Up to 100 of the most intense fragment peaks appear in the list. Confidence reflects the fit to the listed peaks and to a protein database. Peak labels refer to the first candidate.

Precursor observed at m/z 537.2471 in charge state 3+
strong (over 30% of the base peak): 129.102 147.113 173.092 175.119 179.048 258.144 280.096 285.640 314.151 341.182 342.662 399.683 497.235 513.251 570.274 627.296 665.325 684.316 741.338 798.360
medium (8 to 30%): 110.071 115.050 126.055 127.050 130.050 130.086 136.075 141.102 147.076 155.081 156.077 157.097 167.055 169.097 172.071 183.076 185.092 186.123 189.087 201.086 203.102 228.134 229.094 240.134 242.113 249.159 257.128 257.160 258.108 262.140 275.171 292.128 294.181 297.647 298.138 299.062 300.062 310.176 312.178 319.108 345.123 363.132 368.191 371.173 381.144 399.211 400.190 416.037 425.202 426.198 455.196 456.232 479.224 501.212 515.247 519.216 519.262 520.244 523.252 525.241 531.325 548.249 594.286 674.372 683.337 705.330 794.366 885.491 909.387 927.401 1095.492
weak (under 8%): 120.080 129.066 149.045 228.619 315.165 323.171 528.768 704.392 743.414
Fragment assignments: y1+ = 175.119, y3+ = 456.232, y3++ = 228.619, y4+ = 513.251, y4++ = 257.128, y5+ = 570.274, y5++ = 285.640, y6+ = 627.296, y6++ = 314.151, y7+ = 684.316, y7++ = 342.662, y8+ = 741.338, y8++ = 371.173, y9+ = 798.360, y9++ = 399.683, y10+ = 927.401, y12+ = 1095.492, y12++ = 548.249, y15++ = 705.330, b2+ = 201.086, b3+ = 258.108, b5+ = 515.247, b7+ = 683.337, b2-H2O+ = 183.076, b4-H2O+ = 368.191, b4-NH3++ = 185.092, b5-H2O+ = 497.235, b6-H2O+ = 594.286, b6-H2O++ = 297.647, b6-NH3++ = 298.138, b7-H2O+ = 665.325, b8-H2O+ = 794.366, b9-H2O++ = 426.198, b10-NH3+ = 909.387, b10-NH3++ = 455.196, a2+ = 173.092, int GG = 115.050, int AG = 129.066, int PA-CO = 141.102, int PA = 169.097, int GGG = 172.071, int GK = 186.123, int GGGG = 229.094, int KE-H2O = 240.134, int AGK = 257.160, int KE = 258.144, int GKE = 315.165, Imm-H = 110.071
Peptide matches:
- EAGKEPAEGGGGGGSH(+57.02)R (moderate)
Neutral mass: 1608.719 Da

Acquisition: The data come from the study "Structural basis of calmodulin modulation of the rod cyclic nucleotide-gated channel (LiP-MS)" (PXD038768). Sampled organism(s): Bos taurus. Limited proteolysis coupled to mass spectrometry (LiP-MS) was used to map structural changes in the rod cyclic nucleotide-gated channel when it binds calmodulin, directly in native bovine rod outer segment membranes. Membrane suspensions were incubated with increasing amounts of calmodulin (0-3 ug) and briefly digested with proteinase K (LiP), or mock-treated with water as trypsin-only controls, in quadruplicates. Sample details: material: rod outer segment membranes. The proteins had been digested by trypsin. Fragment spectra were generated by HCD and measured on Orbitrap Exploris 480.